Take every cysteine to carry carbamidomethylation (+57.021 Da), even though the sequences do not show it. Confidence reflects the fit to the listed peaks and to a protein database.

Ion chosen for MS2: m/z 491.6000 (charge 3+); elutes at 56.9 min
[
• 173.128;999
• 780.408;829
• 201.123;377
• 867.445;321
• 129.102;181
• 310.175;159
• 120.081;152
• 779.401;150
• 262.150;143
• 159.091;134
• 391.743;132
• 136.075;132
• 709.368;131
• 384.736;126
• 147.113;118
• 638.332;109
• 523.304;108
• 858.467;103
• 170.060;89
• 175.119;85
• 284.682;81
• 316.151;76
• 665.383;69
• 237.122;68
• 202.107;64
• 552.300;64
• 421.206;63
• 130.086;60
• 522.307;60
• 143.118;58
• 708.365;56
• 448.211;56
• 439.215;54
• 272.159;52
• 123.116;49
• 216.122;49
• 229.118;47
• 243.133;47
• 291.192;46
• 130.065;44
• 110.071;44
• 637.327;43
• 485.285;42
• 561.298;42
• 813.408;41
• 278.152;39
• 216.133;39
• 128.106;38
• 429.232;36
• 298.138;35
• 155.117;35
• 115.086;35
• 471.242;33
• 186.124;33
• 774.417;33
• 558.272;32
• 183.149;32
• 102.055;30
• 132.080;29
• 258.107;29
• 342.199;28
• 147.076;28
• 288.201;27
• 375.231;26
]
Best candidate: WNVSKPSLLADSR
How sure: 90%
Could also be: n/a
Formula: C65H105N19O20 | Precursor mass error: -0.1 ppm | Intensity explained: 9% | Cleavages seen: 5 of 12 | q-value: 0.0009 | Stretches of unproven order: W1-K5, P6-L8, A10-D11
Identified fragments: 159.091 = immonium W, 175.119 = y_1, 262.150 = y_2, 448.211 = y_4, 561.298 = y_5, 858.467 = y_8

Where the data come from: Proteolysis was carried out with trypsin. Precursors were fragmented using HCD; instrument: Q Exactive HF-X.